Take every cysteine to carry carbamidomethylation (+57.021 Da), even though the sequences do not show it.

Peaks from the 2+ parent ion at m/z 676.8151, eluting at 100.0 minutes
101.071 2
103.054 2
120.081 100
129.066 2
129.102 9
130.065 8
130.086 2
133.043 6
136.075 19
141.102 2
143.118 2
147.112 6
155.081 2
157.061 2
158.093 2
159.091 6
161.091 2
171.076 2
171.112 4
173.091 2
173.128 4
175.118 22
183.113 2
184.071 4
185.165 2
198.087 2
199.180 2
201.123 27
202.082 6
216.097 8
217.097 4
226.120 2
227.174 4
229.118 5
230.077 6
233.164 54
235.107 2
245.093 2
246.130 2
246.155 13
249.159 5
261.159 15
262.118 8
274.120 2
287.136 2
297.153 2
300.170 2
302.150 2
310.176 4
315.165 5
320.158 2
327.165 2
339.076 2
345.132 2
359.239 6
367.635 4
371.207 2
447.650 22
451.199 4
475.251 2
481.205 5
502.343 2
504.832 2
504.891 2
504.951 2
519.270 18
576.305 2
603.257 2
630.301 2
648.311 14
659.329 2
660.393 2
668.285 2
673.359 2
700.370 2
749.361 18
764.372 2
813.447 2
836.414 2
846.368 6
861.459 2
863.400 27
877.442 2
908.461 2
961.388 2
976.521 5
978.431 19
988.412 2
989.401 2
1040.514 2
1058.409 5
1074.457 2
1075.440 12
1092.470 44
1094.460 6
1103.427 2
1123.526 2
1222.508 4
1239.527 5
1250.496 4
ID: LFNDNTECLAR
Estimated confidence: near certain
PTMs: only the fixed ones
Molecular formula: C56H89N17O20S
Theoretical neutral mass: 1351.6190 Da
Share of listed intensity explained: 62%
Bonds covered: 10 of 10
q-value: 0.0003
Cleavage: one end was not made by the enzyme
Order not shown by the fragments: none
Ion assignments:
120.081: F immonium
133.043: C(cam) immonium
158.093: y1-NH3
175.118: y1
198.087: internal-NT-H2O
202.082: internal-ND-CO
216.097: internal-NT
230.077: internal-ND
233.164: a2
246.155: y2
261.159: b2
262.118: internal-FN
274.120: internal-CL
359.239: y3
481.205: y8-NH3²⁺
519.270: y4
630.301: y5-H2O
648.311: y5
749.361: y6
846.368: y7-NH3
863.400: y7
978.431: y8
1074.457: y9-H2O
1075.440: y9-NH3
1092.470: y9
1222.508: y10-NH3
1239.527: y10

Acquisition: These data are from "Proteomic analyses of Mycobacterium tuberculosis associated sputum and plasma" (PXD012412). The study covers Mycobacterium tuberculosis and Homo sapiens. Conditions of this sample: extract: FASP tryptic digest. Digestion of the proteins employed trypsin. Fragment spectra were generated by HCD and measured on Q Exactive.